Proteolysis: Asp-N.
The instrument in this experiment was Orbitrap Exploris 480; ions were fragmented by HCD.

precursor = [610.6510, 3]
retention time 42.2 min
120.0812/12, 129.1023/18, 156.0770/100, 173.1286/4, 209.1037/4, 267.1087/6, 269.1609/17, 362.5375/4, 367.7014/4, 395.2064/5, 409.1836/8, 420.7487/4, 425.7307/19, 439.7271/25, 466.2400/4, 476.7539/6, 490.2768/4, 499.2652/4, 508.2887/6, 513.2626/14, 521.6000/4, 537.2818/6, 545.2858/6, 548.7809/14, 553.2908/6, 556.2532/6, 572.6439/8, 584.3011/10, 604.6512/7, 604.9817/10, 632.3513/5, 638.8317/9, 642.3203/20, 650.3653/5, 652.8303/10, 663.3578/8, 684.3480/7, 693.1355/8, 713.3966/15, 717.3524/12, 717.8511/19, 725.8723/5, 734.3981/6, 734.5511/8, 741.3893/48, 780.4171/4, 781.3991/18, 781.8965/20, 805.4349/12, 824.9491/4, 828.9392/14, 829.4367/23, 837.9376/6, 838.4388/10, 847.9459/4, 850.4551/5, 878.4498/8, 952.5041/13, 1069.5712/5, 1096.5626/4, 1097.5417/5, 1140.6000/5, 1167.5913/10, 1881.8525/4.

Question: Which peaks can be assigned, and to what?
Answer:
120.0812  immonium F
156.0770  y1
209.1037  internal AH
267.1087  internal HE
269.1609  y2
367.7014  y6²⁺
395.2064  internal HEK
409.1836  internal AAHE
439.7271  b7²⁺
466.2400  internal AHEK
476.7539  y8²⁺
508.2887  y4-H2O
513.2626  b8²⁺
545.2858  y9²⁺
548.7809  b9²⁺
584.3011  b10²⁺
604.6512  prec-H2O³⁺
604.9817  prec-NH3³⁺
642.3203  b5
652.8303  b11²⁺
663.3578  y5
713.3966  a6
717.3524  b12²⁺
717.8511  b12²⁺ isotope
734.3981  y6
741.3893  b6
781.3991  b13²⁺
781.8965  b13²⁺ isotope
805.4349  y7
828.9392  b14-H2O²⁺
829.4367  b14-H2O²⁺ isotope
837.9376  b14²⁺
838.4388  b14²⁺ isotope
850.4551  a7
878.4498  b7
952.5041  y8
1096.5626  b9
1167.5913  b10

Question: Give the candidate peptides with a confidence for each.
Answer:
1) DRIEQVHFAAHEKLH (99%)

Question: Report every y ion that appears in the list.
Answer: y1, y2, y5, y6, y7, y8 and y9.

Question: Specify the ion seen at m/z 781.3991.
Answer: m/z 781.3991, ion b13²⁺, the first 13 residues (DRIEQVHFAAHEK), charge 2+.

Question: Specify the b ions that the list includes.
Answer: b5, b6, b7, b8, b9, b10, b11, b12, b13 and b14.